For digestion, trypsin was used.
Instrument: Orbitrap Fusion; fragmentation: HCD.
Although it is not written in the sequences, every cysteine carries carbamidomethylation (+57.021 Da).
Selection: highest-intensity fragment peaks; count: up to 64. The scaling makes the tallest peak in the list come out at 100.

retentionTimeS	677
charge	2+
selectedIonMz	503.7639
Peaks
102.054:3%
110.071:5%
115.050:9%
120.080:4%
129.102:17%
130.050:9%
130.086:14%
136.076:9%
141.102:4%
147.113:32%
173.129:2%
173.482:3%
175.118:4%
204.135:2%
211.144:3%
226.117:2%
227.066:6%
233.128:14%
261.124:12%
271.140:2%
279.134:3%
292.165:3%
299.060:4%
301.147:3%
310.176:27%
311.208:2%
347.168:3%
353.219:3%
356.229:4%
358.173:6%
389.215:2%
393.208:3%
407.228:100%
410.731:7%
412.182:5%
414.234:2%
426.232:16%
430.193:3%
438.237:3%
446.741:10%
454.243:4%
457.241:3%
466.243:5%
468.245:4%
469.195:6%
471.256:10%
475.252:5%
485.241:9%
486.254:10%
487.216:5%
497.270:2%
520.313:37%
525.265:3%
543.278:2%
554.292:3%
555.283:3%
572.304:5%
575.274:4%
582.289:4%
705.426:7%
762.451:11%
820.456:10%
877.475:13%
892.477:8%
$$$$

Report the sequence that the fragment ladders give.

Neutral precursor mass: 1005.513 Da, from m/z 503.7639 at charge 2+.

We read the y series from the C-terminus, starting from water plus a proton (19.018):
y1 147.113: +128.095 = K
y2 310.176: +163.063 = Y
y3 407.228: +97.052 = P
y4 520.313: +113.085 = L/I
y? 762.451: +242.138 = possibly E + L/I, or K + N (order not shown)
y? 877.475: +115.024 = D
From the final y ion to the whole peptide (MH+): 129.05 = a gap consistent with E

b ladder as read from the N-terminus, with a proton (1.007) as the base:
b1 130.050: +129.043 = a gap consistent with E
b? 487.216: +357.166 = a gap of unknown composition

Partial sequence: <129.043>D<242.138>LPYK. L is written for L/I.

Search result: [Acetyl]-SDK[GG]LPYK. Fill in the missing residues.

129.043 Da is [Acetyl]-S, whose residues add up to 129.043.
242.138 Da is K[GG], whose residues add up to 242.138.
Peptide mass: 1005.513 Da (calculated).

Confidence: 99%
What each peak is: y_3 407.228 | y_4 520.313 | y_1 147.113 | y_2 310.176 | y_1-H2O 129.102 | y_1-NH3 130.086 | PY-CO internal 233.128 | y_6 877.475 | PY internal 261.124 | y_5 762.451 | DK[GG]L internal 471.256 | Imm-Y 136.076 | b_1 130.050 | b_2-H2O 227.066 | DK[GG] internal 358.173 | b_3 487.216 | b_4-H2O 582.289 | K[GG]L internal 356.229 | LP internal 211.144 | a_1 102.054 | y_2-H2O 292.165 | y_3-H2O 389.215